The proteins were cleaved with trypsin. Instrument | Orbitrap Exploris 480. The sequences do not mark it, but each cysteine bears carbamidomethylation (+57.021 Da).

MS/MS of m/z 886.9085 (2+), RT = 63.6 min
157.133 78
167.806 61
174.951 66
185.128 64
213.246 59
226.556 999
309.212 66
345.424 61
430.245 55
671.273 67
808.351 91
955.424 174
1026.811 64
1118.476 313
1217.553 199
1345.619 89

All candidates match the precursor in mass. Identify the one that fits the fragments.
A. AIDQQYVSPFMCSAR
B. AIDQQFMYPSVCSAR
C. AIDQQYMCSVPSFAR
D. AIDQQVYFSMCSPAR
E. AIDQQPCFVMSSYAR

Choice D (AIDQQVYFSMCSPAR). Matches (b and y ions) = 4 for A, 3 for B, 3 for C, 7 for D and 3 for E.

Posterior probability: 99%
Identified fragments: 430.245 y4, 808.351 y7, 955.424 y8, 1118.476 y9, 1217.553 y10, 1345.619 y11, 185.128 b2, 157.133 a2